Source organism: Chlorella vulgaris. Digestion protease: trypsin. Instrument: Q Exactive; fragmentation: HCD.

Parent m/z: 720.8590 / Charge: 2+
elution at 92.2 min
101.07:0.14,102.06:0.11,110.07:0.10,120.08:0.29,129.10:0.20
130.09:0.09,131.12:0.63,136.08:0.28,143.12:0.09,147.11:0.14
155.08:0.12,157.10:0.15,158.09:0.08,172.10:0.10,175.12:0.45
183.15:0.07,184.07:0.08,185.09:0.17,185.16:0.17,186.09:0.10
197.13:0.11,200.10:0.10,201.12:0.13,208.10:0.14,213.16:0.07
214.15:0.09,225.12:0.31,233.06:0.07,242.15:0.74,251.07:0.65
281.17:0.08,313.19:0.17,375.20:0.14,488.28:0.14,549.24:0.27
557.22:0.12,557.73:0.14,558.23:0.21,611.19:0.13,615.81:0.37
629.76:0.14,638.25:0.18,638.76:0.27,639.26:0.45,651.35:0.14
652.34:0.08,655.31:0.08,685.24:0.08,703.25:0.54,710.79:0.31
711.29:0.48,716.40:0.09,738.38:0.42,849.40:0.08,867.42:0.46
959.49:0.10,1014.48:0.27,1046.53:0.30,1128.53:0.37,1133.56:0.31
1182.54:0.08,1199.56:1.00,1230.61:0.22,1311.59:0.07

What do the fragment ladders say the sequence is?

For precursor m/z 720.8590 and charge 2+: neutral mass 1439.703 Da.

The y series is read from the C-terminus and starts from water plus a proton (19.018):
y1 175.12: +156.10 = R
y3 375.20: +200.08 = possibly A + E (order not shown)
y4 488.28: +113.08 = L/I
y5 651.35: +163.07 = Y
y6 738.38: +87.03 = S
y7 867.42: +129.04 = E
y8 1014.48: +147.06 = F
y9 1128.53: +114.05 = N
y10 1199.56: +71.03 = A
Remainder from the last y ion to MH+: 241.15 = possibly L/I + Q (order not shown)

b series, read from the N-terminus, beginning at a proton (1.007):
b2 242.15: +241.14 = possibly L/I + Q (order not shown)
b3 313.19: +71.04 = A

Reading, N- to C-terminus: [241.14]ANFESYL[200.08]R (unresolved stretches are given as masses). L is written for L/I.

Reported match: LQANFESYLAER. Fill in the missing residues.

241.14 Da is LQ, whose residues add up to 241.143.
200.08 Da is AE, whose residues add up to 200.080.
Calculated mass 1439.704 Da; observed 1439.703 Da.

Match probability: 0.99
Fragment matches:
1199.56,y10
242.15,b2
867.42,y7
175.12,y1
738.38,y6
1128.53,y9
225.12,b2-NH3
120.08,immonium F
136.08,immonium Y
1014.48,y8
313.19,b3
101.07,immonium Q
651.35,y5
488.28,y4
375.20,y3
102.06,immonium E
214.15,a2
1182.54,y10-NH3
849.40,y7-H2O
655.31,y11-H2O²⁺
158.09,y1-NH3